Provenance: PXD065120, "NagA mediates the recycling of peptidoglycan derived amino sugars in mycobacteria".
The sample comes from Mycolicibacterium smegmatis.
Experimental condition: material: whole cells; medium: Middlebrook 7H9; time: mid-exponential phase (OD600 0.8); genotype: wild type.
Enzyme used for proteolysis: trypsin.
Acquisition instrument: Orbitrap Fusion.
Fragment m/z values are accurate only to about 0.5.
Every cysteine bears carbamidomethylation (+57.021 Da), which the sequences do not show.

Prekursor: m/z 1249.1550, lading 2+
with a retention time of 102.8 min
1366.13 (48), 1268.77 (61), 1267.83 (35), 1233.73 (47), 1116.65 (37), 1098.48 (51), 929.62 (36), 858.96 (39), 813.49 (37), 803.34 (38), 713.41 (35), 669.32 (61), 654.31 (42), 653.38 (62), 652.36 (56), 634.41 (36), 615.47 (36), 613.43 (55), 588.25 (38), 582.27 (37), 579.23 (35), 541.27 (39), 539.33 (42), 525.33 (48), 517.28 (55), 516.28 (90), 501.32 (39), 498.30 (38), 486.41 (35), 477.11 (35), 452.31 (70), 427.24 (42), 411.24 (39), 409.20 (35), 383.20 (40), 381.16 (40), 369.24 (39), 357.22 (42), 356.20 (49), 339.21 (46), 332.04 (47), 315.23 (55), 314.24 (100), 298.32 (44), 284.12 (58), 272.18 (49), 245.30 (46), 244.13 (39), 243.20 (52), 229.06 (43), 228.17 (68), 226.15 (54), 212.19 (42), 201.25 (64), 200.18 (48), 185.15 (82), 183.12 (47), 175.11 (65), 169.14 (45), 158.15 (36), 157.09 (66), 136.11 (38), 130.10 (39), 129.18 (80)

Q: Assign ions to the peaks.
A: 175.11 [y1 +R]; 272.18 [y2 +P]; 516.28 [y4 +PF]; 653.38 [y5 +H]; 929.62 [y7 +EF]; 1267.83 [y10 +PIK]; 634.41 [y10²⁺]; 185.15 [b2 +AI]; 314.24 [b3 +E]; 427.24 [b4 +L]; 541.27 [b5 +N]; 669.32 [b6 +Q]; 498.30 [y4-H2O]; 652.36 [b6-NH3]; 157.09 [a2 or y1-H2O]

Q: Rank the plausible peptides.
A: AIELNQIWDFPIKEFHPFPR
Conf.: secure, 99%

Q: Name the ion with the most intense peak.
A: At m/z 314.24 the ion is b3, which denotes the first 3 residues (AIE), charge 1+.

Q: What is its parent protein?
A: Methanol:N,N-dimethyl-4-nitrosoaniline oxidoreductase (MSMEI_6081, I7GAD7), residues 2 to 21.

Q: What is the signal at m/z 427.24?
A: m/z 427.24 is identified as b4, representing the first 4 residues (AIEL), charge 1+.